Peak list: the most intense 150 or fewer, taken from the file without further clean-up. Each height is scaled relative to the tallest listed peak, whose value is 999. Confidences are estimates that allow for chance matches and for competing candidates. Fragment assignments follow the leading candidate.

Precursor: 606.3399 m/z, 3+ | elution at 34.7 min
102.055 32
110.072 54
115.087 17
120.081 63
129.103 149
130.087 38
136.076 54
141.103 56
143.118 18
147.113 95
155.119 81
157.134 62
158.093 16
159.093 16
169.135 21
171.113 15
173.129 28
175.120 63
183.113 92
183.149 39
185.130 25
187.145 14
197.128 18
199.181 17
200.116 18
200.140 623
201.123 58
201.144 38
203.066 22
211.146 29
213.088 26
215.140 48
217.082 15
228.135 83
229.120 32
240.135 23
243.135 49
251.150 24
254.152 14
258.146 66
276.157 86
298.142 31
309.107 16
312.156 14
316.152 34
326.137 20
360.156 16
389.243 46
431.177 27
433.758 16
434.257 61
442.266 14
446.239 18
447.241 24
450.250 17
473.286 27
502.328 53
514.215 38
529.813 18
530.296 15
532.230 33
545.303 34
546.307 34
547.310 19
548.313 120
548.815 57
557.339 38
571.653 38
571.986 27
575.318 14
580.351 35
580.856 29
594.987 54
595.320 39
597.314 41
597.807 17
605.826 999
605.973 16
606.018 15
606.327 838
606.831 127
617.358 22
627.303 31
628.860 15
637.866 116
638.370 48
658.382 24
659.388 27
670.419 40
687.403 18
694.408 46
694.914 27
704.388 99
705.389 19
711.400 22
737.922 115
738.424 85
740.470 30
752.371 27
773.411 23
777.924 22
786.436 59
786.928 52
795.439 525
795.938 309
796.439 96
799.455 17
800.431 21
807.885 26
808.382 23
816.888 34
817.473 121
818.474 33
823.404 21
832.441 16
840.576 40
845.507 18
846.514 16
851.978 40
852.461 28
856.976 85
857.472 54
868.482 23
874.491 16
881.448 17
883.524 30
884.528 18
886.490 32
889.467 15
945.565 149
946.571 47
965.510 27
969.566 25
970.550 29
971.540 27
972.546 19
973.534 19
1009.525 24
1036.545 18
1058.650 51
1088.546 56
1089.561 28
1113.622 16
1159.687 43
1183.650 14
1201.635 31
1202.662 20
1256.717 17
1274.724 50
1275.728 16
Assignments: 147.113 = y1, 276.157 = y2, 389.243 = y3, 502.328 = y4, 617.358 = y5, 704.388 = y6, 817.473 = y7, 945.565 = y8, 473.286 = y8++, 1058.650 = y9, 1159.687 = y10, 580.351 = y10++, 1274.724 = y11, 637.866 = y11++, 694.408 = y12++, 737.922 = y13++, 795.439 = y14++, 851.978 = y15++, 228.135 = b2, 1113.622 = b10, 129.103 = y1-H2O, 130.087 = y1-NH3, 258.146 = y2-H2O, 799.455 = y7-H2O, 800.431 = y7-NH3, 1256.717 = y11-H2O, 628.860 = y11-H2O++, 786.436 = y14-H2O++, 786.928 = y14-NH3++, 326.137 = b3-NH3, 548.313 = b10-H2O++, 200.140 = a2, 173.129 = internal SI-CO, 183.113 = internal SI-H2O, 187.145 = internal TI-CO, 197.128 = internal TI-H2O, 201.123 = internal SI, 203.066 = internal DS, 215.140 = internal TI, 217.082 = internal DT, 229.120 = internal ID, 243.135 = internal IE, 298.142 = internal IDS-H2O, 316.152 = internal IDS, 431.177 = internal DSID, 102.055 = Imm-E, 201.144 = a2 13C, 548.815 = b10-H2O++ 13C, 580.856 = y10++ 13C, 638.370 = y11++ 13C, 694.914 = y12++ 13C, 705.389 = y6 13C, 738.424 = y13++ 13C, 795.938 = y14++ 13C, 796.439 = y14++ 13C2, 818.474 = y7 13C, 946.571 = y8 13C, 1275.728 = y11 13C
Call: NIDSIDTIKLSDIIEK
Estimated confidence: confident
Runners-up: n/a
Molecular formula: C79H137N19O29
Calculated monoisotopic mass: 1815.9830 Da
Bonds covered: 15 of 15
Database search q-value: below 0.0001
From protein: Replication factor A1 (MMP0122, Q6M0Z6)
Protein positions: 26-41

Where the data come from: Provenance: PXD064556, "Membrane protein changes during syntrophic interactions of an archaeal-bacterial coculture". Species listed for the study: Nitratidesulfovibrio vulgaris str. Hildenborough and Methanococcus maripaludis S2. Experimental condition: material: whole cells; medium: CCMA medium, anaerobic, 37 °C; time: stationary phase. The proteins were cleaved with trypsin. Run on Orbitrap Exploris 480, fragmented with HCD.